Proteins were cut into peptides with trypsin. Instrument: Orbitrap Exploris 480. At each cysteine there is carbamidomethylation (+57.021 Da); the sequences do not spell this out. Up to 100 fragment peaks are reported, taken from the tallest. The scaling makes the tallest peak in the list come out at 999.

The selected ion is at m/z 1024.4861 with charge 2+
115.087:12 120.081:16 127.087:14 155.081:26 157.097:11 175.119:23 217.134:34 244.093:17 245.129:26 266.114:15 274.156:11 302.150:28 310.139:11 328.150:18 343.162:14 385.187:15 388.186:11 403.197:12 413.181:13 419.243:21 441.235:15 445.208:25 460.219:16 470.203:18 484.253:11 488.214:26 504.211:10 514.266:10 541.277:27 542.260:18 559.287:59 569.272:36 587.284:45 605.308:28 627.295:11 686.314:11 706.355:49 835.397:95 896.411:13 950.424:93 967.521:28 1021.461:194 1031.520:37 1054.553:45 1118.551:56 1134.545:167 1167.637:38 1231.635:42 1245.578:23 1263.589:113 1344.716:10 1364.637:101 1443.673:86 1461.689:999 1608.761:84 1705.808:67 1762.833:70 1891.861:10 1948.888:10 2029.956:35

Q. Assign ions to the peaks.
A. 120.081 = imm(F) | 127.087 = GP-CO internal | 155.081 = GP internal | 157.097 = b2+ | 175.119 = y1+ | 217.134 = PF-CO internal | 244.093 = GEG internal | 245.129 = PF internal | 302.150 = GPF internal | 310.139 = PTE-H2O internal | 328.150 = PTE internal | 343.162 = b4+ | 419.243 = y3+ | 441.235 = PTEL internal | 559.287 = a6+ | 569.272 = b6-H2O+ | 587.284 = b6+ | 605.308 = y5+ | 627.295 = PTELAD internal | 706.355 = y6+ | 835.397 = y7+ | 896.411 = b9-H2O+ | 950.424 = y8+ | 1021.461 = y9+ | 1134.545 = y10+ | 1245.578 = y11-H2O+ | 1263.589 = y11+ | 1364.637 = y12+ | 1443.673 = b14+ | 1461.689 = y13+ | 1608.761 = y14+ | 1705.808 = y15+ | 1762.833 = y16+ | 1891.861 = y17+ | 1948.888 = y18+

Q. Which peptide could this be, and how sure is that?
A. {"VGEGPFPTELADETGELMR": "99%"}

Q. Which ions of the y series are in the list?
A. y1, y3, y5, y6, y7, y8, y9, y10, y11, y12, y13, y14, y15, y16, y17 and y18.

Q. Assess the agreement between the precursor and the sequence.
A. Error in ppm: +0.4 (calculated m/z 1024.4857).